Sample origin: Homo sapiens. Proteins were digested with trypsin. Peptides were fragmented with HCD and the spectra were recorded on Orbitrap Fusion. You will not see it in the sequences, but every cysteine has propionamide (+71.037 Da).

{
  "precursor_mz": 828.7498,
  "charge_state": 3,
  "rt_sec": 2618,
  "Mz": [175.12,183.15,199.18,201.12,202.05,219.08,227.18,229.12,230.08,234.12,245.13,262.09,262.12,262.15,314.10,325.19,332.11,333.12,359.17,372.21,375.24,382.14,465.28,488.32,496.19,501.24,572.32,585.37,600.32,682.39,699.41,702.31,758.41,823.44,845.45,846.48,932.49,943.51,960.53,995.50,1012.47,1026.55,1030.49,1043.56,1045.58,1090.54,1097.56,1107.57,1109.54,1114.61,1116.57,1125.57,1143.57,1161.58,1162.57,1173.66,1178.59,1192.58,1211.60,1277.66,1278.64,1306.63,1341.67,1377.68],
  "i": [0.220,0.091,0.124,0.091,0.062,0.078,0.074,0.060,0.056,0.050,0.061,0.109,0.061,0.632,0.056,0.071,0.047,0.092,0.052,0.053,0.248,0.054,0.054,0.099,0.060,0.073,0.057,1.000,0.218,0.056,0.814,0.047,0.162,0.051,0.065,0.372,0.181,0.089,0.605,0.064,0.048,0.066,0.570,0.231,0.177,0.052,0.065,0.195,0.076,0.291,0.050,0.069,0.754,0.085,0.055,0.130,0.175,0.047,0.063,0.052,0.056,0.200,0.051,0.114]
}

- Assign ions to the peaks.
  175.12 y1, 199.18 int II-CO, 201.12 int IS, 219.08 int AM[Oxidation], 227.18 int II, 229.12 int EV, 245.13 y2-NH3, 262.09 int M[Oxidation]N, 262.15 y2, 314.10 int ESD-H2O, 325.19 int NPI, 332.11 int ESD, 333.12 int AM[Oxidation]N, 372.21 b3, 375.24 y3, 382.14 int YAM[Oxidation], 488.32 y4, 496.19 int YAM[Oxidation]N, 501.24 b4, 572.32 a5, 585.37 y5, 600.32 b5, 682.39 y6-NH3, 699.41 y6, 846.48 y7, 943.51 y8-NH3, 960.53 y8, 1012.47 b9-H2O, 1030.49 b9, 1043.56 y9-CH4SO, 1090.54 y9-NH3, 1107.57 y9, 1114.61 y10-CH4SO, 1143.57 b10, 1161.58 y10-NH3, 1178.59 y10, 1277.66 y11-CH4SO, 1278.64 a11, 1306.63 b11, 1341.67 y11, 1377.68 b12

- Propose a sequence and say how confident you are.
  - KGWEVVESDLYAM[Oxidation]NFNPIISR: secure

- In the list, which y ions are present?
  y1, y2, y3, y4, y5, y6, y7, y8, y9, y10 and y11.

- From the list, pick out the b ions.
  b3, b4, b5, b9, b10, b11 and b12.

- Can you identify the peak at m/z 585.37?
  m/z 585.37 is y5: the last 5 residues (PIISR), charge 1+.

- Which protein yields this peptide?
  NAD(P)H dehydrogenase [quinone] 1 (NQO1, P15559), residues 33 to 53.